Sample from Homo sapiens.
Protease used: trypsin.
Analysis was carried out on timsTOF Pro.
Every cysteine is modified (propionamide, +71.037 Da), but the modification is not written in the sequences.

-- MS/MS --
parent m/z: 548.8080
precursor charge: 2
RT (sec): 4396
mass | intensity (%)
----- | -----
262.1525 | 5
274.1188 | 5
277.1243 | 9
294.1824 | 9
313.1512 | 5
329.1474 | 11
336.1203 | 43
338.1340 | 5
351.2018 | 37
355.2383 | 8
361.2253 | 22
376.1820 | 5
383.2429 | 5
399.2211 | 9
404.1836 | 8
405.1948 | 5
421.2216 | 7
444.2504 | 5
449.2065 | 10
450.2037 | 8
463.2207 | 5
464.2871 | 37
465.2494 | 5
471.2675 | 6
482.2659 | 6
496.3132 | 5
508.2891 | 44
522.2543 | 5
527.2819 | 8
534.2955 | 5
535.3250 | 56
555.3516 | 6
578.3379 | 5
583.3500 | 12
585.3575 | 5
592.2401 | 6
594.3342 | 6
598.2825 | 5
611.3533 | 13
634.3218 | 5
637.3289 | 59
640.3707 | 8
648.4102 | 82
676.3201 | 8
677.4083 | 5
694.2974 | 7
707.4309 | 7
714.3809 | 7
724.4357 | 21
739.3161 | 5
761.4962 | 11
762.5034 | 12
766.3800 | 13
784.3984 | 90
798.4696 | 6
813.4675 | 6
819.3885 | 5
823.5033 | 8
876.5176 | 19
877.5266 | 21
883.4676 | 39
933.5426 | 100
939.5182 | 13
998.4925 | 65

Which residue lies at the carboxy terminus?
Lysine, i.e. K.

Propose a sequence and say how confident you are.
YGDLIALGFK
Confidence in the match: 99%

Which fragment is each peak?
294.18 (y2+), 336.12 (b3+), 351.20 (y3+), 449.21 (b4+), 464.29 (y4+), 535.33 (y5+), 648.41 (y6+), 761.50 (y7+), 876.52 (y8+), 933.54 (y9+)
Probable second peptide in the scan: VDVFEFVSR [z=2] - 262.15 (y2+), 508.29 (y4+), 637.33 (y5+), 784.40 (y6+), 883.47 (y7+), 998.49 (y8+)